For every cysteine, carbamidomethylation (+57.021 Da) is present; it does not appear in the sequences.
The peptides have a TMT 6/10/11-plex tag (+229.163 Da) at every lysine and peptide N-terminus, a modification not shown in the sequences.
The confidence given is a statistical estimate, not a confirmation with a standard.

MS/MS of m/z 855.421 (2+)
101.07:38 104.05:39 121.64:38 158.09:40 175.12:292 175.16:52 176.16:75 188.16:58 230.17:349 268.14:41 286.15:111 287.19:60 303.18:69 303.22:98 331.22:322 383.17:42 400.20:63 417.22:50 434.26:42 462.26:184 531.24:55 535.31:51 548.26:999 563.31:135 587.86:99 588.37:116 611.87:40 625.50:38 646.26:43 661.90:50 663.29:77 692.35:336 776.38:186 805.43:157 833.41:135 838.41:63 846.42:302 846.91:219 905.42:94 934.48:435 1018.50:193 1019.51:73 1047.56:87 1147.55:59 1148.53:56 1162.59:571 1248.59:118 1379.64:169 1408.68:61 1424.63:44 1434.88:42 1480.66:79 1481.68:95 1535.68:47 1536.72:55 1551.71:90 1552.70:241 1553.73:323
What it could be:
- TMTELEIDMNQR	99%
PTMs: only the fixed ones
Theoretical neutral mass: 1708.8327 Da
Matched intensity: 74%
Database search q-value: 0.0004
Protein: Ubiquitin carboxyl-terminal hydrolase 5 (Usp5, P56399)
Position in protein: 292-303
Organism: Mus musculus
Neutral mass: 1708.827 Da
Fragment assignments:
m/z 175.12: y1 +R
m/z 303.18: y2 +Q
m/z 417.22: y3 +N
m/z 548.26: y4 +M
m/z 663.29: y5 +D
m/z 776.38: y6 +I
m/z 905.42: y7 +E
m/z 1018.50: y8 +L
m/z 1147.55: y9 +E
m/z 1248.59: y10 +T
m/z 1379.64: y11 +M
m/z 331.22: b1 +T
m/z 462.26: b2 +M
m/z 563.31: b3 +T
m/z 692.35: b4 +E
m/z 805.43: b5 +L
m/z 934.48: b6 +E
m/z 1047.56: b7 +I
m/z 1162.59: b8 +D
m/z 158.09: y1-NH3
m/z 286.15: y2-NH3
m/z 400.20: y3-NH3
m/z 531.24: y4-NH3
m/z 646.26: y5-NH3
m/z 303.22: a1
m/z 434.26: a2
m/z 535.31: a3
m/z 846.42: parent-H2O²⁺
m/z 846.91: parent-NH3²⁺
m/z 101.07: Imm-Q
m/z 104.05: Imm-M
m/z 230.17: whole tag

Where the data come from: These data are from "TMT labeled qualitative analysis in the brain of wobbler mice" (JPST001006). Sample organism: Mus musculus. Protease for the digest: trypsin. The mass spectrometer was Q Exactive.